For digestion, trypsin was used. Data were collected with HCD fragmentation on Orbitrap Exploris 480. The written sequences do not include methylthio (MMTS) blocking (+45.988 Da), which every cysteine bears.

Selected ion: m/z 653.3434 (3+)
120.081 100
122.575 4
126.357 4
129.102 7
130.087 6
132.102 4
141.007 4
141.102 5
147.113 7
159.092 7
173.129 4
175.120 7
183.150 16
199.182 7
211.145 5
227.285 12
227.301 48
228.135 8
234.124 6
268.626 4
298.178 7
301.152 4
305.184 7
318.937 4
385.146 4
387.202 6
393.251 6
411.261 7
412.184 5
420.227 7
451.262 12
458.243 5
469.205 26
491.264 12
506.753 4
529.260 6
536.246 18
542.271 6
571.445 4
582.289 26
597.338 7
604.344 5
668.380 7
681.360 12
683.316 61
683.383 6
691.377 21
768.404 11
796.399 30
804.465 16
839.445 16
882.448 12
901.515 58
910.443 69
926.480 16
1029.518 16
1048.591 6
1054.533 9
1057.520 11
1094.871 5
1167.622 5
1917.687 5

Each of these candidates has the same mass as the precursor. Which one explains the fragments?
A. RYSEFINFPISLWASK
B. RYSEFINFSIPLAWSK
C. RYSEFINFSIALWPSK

Which one? A, RYSEFINFPISLWASK. Matched b and y ion counts: 16 for A, 14 for B and 11 for C.

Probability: 0.99
Explained peaks:
ion	m/z
immonium F	120.08
y1-H2O+	129.10
y1-NH3+	130.09
y1+	147.11
immonium W	159.09
int. PI-CO	183.15
int. PI	211.15
int. IN	228.14
b4++	268.63
int. PIS	298.18
y3+	305.18
int. SLW	387.20
int. PISL	411.26
y8++	451.26
int. SLWA	458.24
y4+	491.26
b8++	529.26
b4+	536.25
int. PISLW	597.34
y5+	604.34
int. PISLWA	668.38
b5+	683.32
y6+	691.38
a6+	768.40
b6+	796.40
y7+	804.47
a7+	882.45
y8+	901.52
b7+	910.44
a8+	1029.52
y9+	1048.59
b8+	1057.52